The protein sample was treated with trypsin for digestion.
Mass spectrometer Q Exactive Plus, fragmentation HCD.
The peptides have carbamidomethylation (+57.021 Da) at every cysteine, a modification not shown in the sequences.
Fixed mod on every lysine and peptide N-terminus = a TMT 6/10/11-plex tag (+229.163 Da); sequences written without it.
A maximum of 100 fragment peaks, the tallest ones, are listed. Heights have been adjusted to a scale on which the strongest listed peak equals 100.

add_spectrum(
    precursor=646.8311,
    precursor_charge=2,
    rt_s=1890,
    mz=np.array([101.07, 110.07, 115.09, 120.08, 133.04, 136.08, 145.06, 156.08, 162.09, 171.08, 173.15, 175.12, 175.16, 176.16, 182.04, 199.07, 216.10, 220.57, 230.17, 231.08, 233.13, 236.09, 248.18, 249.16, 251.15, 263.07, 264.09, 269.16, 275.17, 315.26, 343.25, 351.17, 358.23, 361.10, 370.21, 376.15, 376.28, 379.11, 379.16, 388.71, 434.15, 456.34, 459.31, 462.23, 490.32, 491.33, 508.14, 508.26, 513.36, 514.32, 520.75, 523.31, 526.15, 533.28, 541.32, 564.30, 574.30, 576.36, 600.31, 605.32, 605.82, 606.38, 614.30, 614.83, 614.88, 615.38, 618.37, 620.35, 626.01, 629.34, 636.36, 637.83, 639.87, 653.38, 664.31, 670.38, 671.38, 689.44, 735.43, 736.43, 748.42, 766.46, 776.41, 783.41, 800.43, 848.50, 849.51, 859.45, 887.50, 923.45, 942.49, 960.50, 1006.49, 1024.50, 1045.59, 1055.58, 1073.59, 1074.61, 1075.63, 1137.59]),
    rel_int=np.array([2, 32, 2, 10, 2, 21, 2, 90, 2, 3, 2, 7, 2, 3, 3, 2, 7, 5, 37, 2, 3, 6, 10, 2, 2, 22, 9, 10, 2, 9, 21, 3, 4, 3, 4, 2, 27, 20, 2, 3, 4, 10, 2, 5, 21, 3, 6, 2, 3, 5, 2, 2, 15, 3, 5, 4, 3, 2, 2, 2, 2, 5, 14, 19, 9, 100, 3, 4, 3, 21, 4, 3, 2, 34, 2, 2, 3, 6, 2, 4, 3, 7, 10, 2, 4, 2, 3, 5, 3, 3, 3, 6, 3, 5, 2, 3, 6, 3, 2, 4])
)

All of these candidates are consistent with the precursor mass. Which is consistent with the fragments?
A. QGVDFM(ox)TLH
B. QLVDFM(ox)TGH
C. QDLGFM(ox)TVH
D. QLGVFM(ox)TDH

A, which is QGVDFM(ox)TLH. Matches among the b and y ions: 11 for A, 3 for B, 3 for C and 3 for D.

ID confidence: near certain
Peaks accounted for:
156.08	y1+
230.17	cleaved tag
110.07	imm(H)
629.34	b4+
614.83	prec-CH4SO++
269.16	y2+
120.08	imm(F)
776.41	b5+
960.50	b7-CH4SO+
1073.59	b8-CH4SO+
1024.50	b7+
859.45	b6-CH4SO+
514.32	b3+
370.21	y3+
1137.59	b8+
358.23	b1+
923.45	b6+
748.42	a5+
637.83	prec-H2O++
1006.49	b7-H2O+
600.31	y5-CH4SO+
251.15	y2-H2O+
101.07	imm(Q)
664.31	y5+